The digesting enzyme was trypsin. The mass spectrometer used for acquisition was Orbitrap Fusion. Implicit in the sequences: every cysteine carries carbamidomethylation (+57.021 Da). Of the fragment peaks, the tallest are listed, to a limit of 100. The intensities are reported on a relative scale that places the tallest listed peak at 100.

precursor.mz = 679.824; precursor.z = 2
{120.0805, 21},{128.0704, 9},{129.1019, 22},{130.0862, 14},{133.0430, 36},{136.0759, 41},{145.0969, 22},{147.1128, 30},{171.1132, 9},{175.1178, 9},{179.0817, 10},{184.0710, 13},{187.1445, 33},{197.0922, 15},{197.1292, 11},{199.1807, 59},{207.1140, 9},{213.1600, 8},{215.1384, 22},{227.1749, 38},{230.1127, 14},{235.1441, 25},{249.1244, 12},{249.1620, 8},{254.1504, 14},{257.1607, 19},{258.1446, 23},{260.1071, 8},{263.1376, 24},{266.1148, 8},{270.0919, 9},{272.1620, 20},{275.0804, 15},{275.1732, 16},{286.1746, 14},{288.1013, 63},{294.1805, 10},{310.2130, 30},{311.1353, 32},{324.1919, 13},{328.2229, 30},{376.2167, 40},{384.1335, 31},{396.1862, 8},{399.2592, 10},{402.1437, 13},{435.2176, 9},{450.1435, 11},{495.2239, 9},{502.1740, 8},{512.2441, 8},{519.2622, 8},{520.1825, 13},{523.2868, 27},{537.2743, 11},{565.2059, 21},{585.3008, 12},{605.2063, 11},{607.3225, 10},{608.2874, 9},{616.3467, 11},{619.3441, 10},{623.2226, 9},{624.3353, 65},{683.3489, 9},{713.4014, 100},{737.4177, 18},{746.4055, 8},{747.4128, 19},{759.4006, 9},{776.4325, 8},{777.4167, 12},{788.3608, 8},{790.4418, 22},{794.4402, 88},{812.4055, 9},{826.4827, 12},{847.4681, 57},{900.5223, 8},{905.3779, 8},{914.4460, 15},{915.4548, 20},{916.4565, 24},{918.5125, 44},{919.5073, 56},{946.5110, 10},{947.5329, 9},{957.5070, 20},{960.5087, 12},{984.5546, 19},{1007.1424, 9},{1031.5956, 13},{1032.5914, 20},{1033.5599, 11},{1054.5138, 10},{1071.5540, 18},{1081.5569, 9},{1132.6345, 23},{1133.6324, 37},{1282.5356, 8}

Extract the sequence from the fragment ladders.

The neutral mass is 1357.633 Da for the 2+ precursor at m/z 679.824.

y series, read from the C-terminus, beginning at water plus a proton (19.018):
y1 147.1128: +128.0950 = K
y2 275.1732: +128.0604 = Q
y3 376.2167: +101.0435 = T
y4 523.2868: +147.0701 = F
y5 624.3353: +101.0485 = T
y6 737.4177: +113.0824 = L/I
y7 794.4402: +57.0225 = G
y8 957.5070: +163.0668 = Y
y9 1071.5540: +114.0470 = N
From the last y ion to the whole peptide (MH+): 287.09 = residues left unassigned

b ladder, read from the N-terminal end, beginning with a proton (1.007):
b1 128.0704: +127.0631 = V with the terminal +27.99
b2 288.1013: +160.0309 = C(+57.02)
b3 402.1437: +114.0424 = N
b4 565.2059: +163.0622 = Y

Match: [Formyl]-VCNYGLTFTQK, calculated mass 1357.634 Da. The ladders do not distinguish L from I.

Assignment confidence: high, 90%
Annotation: 120.0805 (immonium F), 128.0704 (b1), 129.1019 (y1-H2O), 130.0862 (y1-NH3), 133.0430 (immonium C(cam)), 136.0759 (immonium Y), 147.1128 (y1), 254.1504 (internal-GLT-H2O), 257.1607 (y2-H2O), 258.1446 (y2-NH3), 260.1071 (a2), 270.0919 (b2-H2O), 272.1620 (internal-GLT), 275.1732 (y2), 288.1013 (b2), 376.2167 (y3), 384.1335 (b3-H2O), 402.1437 (b3), 523.2868 (y4), 565.2059 (b4), 605.2063 (b5-NH3), 624.3353 (y5), 737.4177 (y6), 776.4325 (y7-H2O), 777.4167 (y7-NH3), 794.4402 (y7), 957.5070 (y8), 1054.5138 (y9-NH3), 1071.5540 (y9)